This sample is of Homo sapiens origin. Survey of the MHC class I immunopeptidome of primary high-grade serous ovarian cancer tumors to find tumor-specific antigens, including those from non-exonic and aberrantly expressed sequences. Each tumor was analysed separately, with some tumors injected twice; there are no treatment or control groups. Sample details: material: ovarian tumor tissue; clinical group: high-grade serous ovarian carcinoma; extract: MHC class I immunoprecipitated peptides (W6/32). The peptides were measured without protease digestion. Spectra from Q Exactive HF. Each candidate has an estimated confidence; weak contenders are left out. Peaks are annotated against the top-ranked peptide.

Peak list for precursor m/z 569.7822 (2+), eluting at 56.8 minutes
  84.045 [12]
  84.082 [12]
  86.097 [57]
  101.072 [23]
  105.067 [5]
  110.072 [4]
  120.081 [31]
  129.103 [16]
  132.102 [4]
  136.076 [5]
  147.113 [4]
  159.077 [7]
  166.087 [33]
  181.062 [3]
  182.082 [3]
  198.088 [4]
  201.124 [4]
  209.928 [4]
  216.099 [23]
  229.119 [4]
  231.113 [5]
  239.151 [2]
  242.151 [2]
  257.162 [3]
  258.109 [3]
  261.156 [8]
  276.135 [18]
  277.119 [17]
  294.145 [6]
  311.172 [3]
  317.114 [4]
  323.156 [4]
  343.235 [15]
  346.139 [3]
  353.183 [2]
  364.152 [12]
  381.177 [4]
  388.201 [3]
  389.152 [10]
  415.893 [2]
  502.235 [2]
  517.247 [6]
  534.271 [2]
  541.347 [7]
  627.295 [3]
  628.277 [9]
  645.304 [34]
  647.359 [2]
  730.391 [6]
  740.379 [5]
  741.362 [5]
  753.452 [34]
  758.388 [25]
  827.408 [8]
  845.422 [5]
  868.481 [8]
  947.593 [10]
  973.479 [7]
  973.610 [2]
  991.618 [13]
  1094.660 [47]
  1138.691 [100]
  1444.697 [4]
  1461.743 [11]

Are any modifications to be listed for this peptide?
Negative.

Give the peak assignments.
166.087 is y1+, 294.145 is y2+, 381.177 is y3+, 257.162 is b2+, 388.201 is b3+, 517.247 is b4+, 645.304 is b5+, 323.156 is b5++, 758.388 is b6+, 845.422 is b7+, 973.479 is b8+, 276.135 is y2-H2O+, 277.119 is y2-NH3+, 364.152 is y3-NH3+, 239.151 is b2-H2O+, 627.295 is b5-H2O+, 628.277 is b5-NH3+, 740.379 is b6-H2O+, 741.362 is b6-NH3+, 827.408 is b7-H2O+, 730.391 is a6+, 389.152 is int(QME), 502.235 is int(MEQI), 84.045 is imm E-H2O, 84.082 is imm K-NH3, 86.097 is imm L/I, 101.072 is imm Q, 120.081 is imm F

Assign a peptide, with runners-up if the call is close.
#1 KQMEQISQF	99%

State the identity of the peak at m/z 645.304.
m/z 645.304 represents b5+, namely the first 5 residues (KQMEQ), charge 1+.

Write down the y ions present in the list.
y1, y2 and y3.